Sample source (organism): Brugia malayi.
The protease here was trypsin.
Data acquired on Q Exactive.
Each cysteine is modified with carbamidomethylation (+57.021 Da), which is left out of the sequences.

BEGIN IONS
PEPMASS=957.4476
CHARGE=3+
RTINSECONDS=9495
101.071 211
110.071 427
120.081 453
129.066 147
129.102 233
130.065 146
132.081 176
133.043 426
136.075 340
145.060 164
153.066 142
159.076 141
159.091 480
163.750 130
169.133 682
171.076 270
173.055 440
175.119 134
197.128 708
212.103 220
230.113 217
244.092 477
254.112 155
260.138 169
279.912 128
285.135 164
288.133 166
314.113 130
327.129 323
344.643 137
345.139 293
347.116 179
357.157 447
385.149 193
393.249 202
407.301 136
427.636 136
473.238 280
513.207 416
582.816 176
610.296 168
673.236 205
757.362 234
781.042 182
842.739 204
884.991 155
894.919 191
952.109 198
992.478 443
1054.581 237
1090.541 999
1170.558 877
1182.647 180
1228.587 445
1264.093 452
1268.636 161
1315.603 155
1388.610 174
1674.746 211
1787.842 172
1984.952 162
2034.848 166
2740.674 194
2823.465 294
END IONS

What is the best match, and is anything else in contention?
DGATWCPVPVIGTQCPSSSIFHYYK, probability 0.99

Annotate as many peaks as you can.
101.071,Imm-Q
110.071,Imm-H
120.081,Imm-F
129.066,internal GA
129.102,y1-H2O
133.043,Imm-C(cam)
136.075,Imm-Y
145.060,a2
159.076,internal GT
159.091,Imm-W
169.133,internal PV-CO
173.055,b2
197.128,internal PV
212.103,internal TQ-H2O
230.113,internal TQ
244.092,b3
260.138,internal TW-CO
285.135,internal FH
288.133,internal TW
327.129,b4-H2O
345.139,b4
347.116,internal WC
357.157,internal CPV
393.249,internal PVPV
473.238,y3
513.207,b5-H2O
610.296,y4
673.236,b6-H2O
757.362,y5
992.478,y17(2+)
1090.541,y19(2+)
1170.558,y20(2+)
1228.587,y10
1674.746,y14
1787.842,y15

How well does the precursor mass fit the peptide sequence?
Computed m/z 957.4474, giving +0.2 ppm error.

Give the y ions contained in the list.
y3, y4, y5, y10, y14, y15, y17, y19 and y20.